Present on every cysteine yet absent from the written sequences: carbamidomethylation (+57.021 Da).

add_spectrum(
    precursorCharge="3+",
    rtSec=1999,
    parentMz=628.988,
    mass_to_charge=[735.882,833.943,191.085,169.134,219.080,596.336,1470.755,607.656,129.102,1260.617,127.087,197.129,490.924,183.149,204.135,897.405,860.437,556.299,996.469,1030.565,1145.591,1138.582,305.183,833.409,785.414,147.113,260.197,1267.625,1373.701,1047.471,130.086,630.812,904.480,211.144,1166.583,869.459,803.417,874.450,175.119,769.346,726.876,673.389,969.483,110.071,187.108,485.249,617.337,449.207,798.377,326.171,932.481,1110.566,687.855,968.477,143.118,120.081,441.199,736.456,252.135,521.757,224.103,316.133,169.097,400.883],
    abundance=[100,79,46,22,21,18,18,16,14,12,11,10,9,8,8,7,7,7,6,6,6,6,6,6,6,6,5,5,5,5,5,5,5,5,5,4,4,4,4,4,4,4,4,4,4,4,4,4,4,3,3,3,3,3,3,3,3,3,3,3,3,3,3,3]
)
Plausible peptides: no confident match

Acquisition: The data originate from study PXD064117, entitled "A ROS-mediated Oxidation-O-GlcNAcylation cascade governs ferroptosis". Organism(s): Homo sapiens. Conditions of this sample: material: immunoprecipitated FOXK2 protein; extract: FOXK2 immunoprecipitation, S-Trap digest. Digestion protease: trypsin. Precursors were fragmented using HCD; instrument: Orbitrap Fusion Lumos.